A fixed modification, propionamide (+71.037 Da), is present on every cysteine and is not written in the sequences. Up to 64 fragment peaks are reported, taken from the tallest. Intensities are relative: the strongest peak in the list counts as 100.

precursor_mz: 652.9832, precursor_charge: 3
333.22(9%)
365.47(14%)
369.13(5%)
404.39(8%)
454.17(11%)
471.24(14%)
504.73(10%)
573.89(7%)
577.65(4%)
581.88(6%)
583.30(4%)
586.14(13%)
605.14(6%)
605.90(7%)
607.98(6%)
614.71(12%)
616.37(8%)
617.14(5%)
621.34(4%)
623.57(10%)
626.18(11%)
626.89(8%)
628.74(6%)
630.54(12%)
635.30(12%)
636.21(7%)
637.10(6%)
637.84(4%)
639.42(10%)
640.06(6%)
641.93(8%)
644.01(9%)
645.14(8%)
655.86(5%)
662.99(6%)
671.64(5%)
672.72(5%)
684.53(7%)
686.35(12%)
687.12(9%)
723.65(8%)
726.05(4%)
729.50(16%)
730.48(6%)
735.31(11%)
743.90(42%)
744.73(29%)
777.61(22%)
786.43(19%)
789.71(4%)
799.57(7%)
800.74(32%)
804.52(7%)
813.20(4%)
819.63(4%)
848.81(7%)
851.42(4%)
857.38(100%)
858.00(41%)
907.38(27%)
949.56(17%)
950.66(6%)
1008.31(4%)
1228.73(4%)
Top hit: SGVNIDADHVYGPDIAGTR
ID confidence: 0.99
Modifications: none
Elemental formula: C83H129N25O30
Monoisotopic mass: 1955.9337 Da
Error: -3.0 ppm
Backbone bonds with an ion: 10 of 18
From protein: HAD family hydrolase (CPZ25_016510, A0A4P9CD64)
Protein positions: 123-141
Taxon: Eubacterium maltosivorans
Observed mass: 1955.928 Da
Order not shown by the fragments: S1-G2, A7-V10, P13-I15, G17-R19
Interpreted peaks: y(3) at 333.22, y(7)^2 at 365.47, y(4) at 404.39, b(5)-17 at 454.17, b(5) at 471.24, b(10)^2 at 504.73, b(6) or b(11)^2 at 586.14, b(12)^2 at 614.71, b(7)-18 at 639.42, y(13)^2 at 686.35, y(7) at 729.50, y(7) 13C at 730.48, y(14)^2 at 743.90, b(15)^2 at 777.61, y(8) at 786.43, y(15)^2 at 800.74, b(16)^2 at 813.20, y(16)^2 at 857.38, y(17)^2 at 907.38, y(9) at 949.56, y(9) 13C at 950.66, b(12) at 1228.73

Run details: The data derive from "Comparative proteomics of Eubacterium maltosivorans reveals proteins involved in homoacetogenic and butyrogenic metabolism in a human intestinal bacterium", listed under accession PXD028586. The origin of the sample is Eubacterium maltosivorans. The digesting enzyme was trypsin. Spectra were acquired by CID fragmentation; the instrument was LTQ Orbitrap. Fragment m/z values are accurate only to about 0.5.